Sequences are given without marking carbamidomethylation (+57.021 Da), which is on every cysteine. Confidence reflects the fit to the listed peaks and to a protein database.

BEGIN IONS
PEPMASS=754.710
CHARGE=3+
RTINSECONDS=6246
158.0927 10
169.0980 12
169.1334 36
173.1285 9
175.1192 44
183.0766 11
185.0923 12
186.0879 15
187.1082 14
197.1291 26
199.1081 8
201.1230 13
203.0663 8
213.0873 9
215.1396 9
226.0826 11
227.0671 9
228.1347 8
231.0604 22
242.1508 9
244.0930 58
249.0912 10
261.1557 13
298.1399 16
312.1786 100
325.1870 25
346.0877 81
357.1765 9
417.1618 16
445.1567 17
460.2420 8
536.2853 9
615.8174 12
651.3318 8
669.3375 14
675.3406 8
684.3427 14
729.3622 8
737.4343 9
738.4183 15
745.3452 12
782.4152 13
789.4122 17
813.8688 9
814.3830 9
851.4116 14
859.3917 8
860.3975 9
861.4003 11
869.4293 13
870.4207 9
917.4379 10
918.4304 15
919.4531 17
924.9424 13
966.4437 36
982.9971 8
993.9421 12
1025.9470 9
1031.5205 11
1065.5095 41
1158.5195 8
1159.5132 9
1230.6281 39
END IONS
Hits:
#1 [Acetyl]-SAPVQCPIHPDVHLIEDHR (prob. 99%)
PTMs: acetylation on the N-terminus; Monoisotopic mass: 2261.1011 Da; Share of listed intensity explained: 34%; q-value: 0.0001; Source protein: Transcription initiation factor IIB (ttb-1, O16991); Taxon: Caenorhabditis elegans; Neutral mass: 2261.108 Da; Order taken from the database: S1-A2, V4-Q5, P7-I8, P10-V12, I15-D17
Fragment matches: 312.1786 -> y2; 175.1192 -> y1; 1230.6281 -> y10; 325.1870 -> int. PVQ; 789.4122 -> y13++; 298.1399 -> b3; 669.3375 -> y5; 684.3427 -> y11++; 869.4293 -> y14++; 924.9424 -> y15-NH3++; 782.4152 -> y6; 615.8174 -> y10++; 183.0766 -> b2-H2O; 1031.5205 -> y17++; 158.0927 -> y1-NH3; 460.2420 -> y7++; 982.9971 -> y16++; 675.3406 -> y11-H2O++

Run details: Species listed for the study: Caenorhabditis elegans and Homo sapiens. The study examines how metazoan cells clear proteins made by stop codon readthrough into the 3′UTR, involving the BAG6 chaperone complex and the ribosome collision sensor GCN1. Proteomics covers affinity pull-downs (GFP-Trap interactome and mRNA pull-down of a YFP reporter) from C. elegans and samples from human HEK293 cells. The digesting enzyme was trypsin. Peptides were fragmented with HCD and the spectra were recorded on Q Exactive HF.